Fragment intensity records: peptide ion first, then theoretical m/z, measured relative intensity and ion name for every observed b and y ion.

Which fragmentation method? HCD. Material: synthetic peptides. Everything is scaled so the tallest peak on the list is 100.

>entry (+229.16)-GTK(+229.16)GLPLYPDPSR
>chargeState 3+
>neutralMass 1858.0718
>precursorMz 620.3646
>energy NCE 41
175.119 ... 28 y1
262.151 ... 2 y2
287.192 ... 2 b1
359.204 ... 100 y3
373.252 ... 2 b3++
401.763 ... 13 b4++
458.305 ... 38 b5++
506.831 ... 9 b6++
563.373 ... 25 b7++
571.283 ... 4 y5
644.905 ... 6 b8++
734.347 ... 2 y6
745.497 ... 2 b3
750.945 ... 7 b10++
802.519 ... 6 b4
915.603 ... 7 b5
944.484 ... 7 y8
1114.589 ... 1 y10
1125.740 ... 2 b7
//

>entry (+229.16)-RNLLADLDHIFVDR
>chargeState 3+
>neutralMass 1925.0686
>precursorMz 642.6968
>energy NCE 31
175.119 ... 45 y1
393.716 ... 27 y6++
456.777 ... 82 b6++
507.772 ... 18 y8++
513.319 ... 9 b7++
536.283 ... 36 y4
570.832 ... 100 b8++
639.362 ... 55 b9++
649.367 ... 27 y5
695.904 ... 18 b10++
786.426 ... 27 y6
876.486 ... 27 b13++
912.546 ... 9 b6
1014.537 ... 9 y8
//

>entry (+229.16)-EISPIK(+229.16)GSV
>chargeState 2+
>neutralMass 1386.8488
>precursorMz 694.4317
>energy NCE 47
359.213 ... 100 b1
472.297 ... 33 b2
515.329 ... 6 y8++
559.329 ... 35 b3
563.865 ... 3 b6++
619.398 ... 19 y4
656.382 ... 4 b4
732.482 ... 5 y5
769.466 ... 8 b5
829.534 ... 13 y6
916.567 ... 3 y7
1029.651 ... 3 y8
//

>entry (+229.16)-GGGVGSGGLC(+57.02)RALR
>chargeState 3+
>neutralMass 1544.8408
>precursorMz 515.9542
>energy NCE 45
175.119 ... 78 y1
258.174 ... 2 y4++
287.192 ... 4 b1
288.203 ... 9 y2
338.190 ... 2 y5++
344.213 ... 9 b2
359.240 ... 20 y3
401.235 ... 100 b3
423.242 ... 1 y7++
451.753 ... 3 y8++
495.269 ... 1 y9++
500.303 ... 35 b4
515.341 ... 2 y4
523.780 ... 4 y10++
557.324 ... 39 b5
594.311 ... 9 b11++
601.825 ... 3 y12++
629.830 ... 2 b12++
630.336 ... 5 y13++
644.357 ... 7 b6
701.378 ... 12 b7
758.399 ... 24 b8
871.484 ... 4 b9
902.499 ... 2 y8
989.531 ... 2 y9
1031.514 ... 7 b10
1046.552 ... 2 y10
1187.615 ... 4 b11
//